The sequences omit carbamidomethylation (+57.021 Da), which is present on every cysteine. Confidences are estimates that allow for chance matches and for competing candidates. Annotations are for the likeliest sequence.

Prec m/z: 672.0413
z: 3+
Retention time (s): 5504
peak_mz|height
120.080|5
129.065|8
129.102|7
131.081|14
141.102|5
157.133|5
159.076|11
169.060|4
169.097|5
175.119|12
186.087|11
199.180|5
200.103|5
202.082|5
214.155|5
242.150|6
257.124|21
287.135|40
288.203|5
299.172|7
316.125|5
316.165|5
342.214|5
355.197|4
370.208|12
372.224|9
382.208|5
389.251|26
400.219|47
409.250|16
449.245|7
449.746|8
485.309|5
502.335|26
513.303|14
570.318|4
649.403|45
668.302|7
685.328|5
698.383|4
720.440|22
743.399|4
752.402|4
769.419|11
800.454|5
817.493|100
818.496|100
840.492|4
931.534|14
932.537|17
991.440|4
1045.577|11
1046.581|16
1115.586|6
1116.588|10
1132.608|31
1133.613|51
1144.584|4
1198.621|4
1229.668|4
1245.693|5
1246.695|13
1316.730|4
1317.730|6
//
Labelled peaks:
* 175.119 = y_1 +R
* 288.203 = y_2 +L
* 389.251 = y_3 +T
* 502.335 = y_4 +I
* 649.403 = y_5 +F
* 720.440 = y_6 +A
* 817.493 = y_7 +P
* 409.250 = y_7^2
* 931.534 = y_8 +N
* 1045.577 = y_9 +N
* 1132.608 = y_10 +S
* 1245.693 = y_11 +I
* 1316.730 = y_12 +A
* 159.076 = b_2 +SA
* 287.135 = b_3 +Q
* 400.219 = b_4 +L
* 513.303 = b_5 +I
* 698.383 = b_7 +GQ
* 769.419 = b_8 +A
* 372.224 = y_3-NH3
* 485.309 = y_4-NH3
* 1115.586 = y_10-NH3
* 382.208 = b_4-H2O
* 131.081 = a_2
* 141.102 = internal PA-CO
* 169.097 = internal PA
* 186.087 = internal GQ
* 200.103 = internal AQ
* 202.082 = internal SN
* 214.155 = internal QL-CO
* 242.150 = internal QL
* 257.124 = internal GQA
* 299.172 = internal IGQ
* 316.125 = internal SNN
* 316.165 = internal PAF
* 370.208 = internal IGQA
* 120.080 = F immonium
* 818.496 = y_7 iso1
Match: SAQLIGQAISNNPAFITLR - confident, 99%
Mods: none | Calculated mass: 2013.1007 Da | Error: +0.7 ppm | Bond coverage: 16 of 18 | Neutral mass: 2013.102 Da | Stretches of unproven order: S1-A2, G6-Q7

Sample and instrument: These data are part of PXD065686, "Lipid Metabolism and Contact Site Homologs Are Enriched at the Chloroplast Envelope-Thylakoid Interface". Taxonomy: Lathyrus oleraceus. The study asks how lipids move from the chloroplast envelope to the thylakoid membrane, testing for direct membrane contacts. Pea chloroplast membranes were split into inner envelope and thylakoid fractions and then separated on continuous sucrose gradients. Serial gradient fractions were profiled by proteomics to find proteins enriched in an intermediate-density membrane population. Proteins were subjected to digestion with trypsin. Note that the instrument was Orbitrap Eclipse.